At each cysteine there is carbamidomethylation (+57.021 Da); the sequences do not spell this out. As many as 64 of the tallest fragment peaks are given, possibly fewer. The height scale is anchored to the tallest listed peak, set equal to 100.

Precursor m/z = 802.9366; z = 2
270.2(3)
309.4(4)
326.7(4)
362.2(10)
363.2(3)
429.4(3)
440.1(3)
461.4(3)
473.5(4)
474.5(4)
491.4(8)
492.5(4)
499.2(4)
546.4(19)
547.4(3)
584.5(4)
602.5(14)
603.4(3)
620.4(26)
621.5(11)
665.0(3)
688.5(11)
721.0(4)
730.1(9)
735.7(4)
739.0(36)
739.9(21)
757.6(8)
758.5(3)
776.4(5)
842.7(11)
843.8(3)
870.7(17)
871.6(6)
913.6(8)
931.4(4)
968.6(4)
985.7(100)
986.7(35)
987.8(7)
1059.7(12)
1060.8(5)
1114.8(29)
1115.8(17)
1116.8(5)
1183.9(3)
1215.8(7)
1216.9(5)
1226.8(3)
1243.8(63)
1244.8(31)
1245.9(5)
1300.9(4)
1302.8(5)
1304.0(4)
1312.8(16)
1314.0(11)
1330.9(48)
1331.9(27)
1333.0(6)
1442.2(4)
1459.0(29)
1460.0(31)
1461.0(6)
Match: YIIRPNIDEESKK
Certainty: 0.99
Calculated mass: 1603.8570 Da; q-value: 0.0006; Precursor neutral mass: 1603.859 Da; Termini: one end was not made by the enzyme
Interpreted peaks: 985.7 = b8 | 1243.8 = b10 | 1330.9 = b11 | 986.7 = b8 M+1 | 1244.8 = b10 M+1 | 1460.0 = b12 M+1 | 1459.0 = b12 | 1114.8 = b9 | 1331.9 = b11 M+1 | 620.4 = y5 | 546.4 = b4 | 870.7 = b7 | 1115.8 = b9 M+1 | 1312.8 = b11-H2O | 602.5 = y5-H2O | 1059.7 = y9 | 1314.0 = b11-H2O M+1 | 621.5 = y5 M+1 | 842.7 = a7 | 362.2 = y3 | 730.1 = b12^2 | 757.6 = b6 | 491.4 = y4 | 871.6 = b7 M+1 | 1060.8 = y9 M+1 | 1302.8 = a11 | 968.6 = b8-NH3 | 735.7 = y6 | 758.5 = b6 M+1 | 665.0 = y11^2 | 547.4 = b4 M+1 | 363.2 = y3 M+1 | 1226.8 = b10-NH3

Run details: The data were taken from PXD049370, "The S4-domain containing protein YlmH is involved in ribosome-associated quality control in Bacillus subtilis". The origin of the sample is Bacillus subtilis subsp. subtilis str. 168. Sample conditions: strain: 168; material: cells; medium: LB; extract: anti-FLAG affinity pull-down, in-gel tryptic digest. Digestion enzyme: trypsin. The data come from Q Exactive Plus. Fragment tolerance: 0.5 m/z.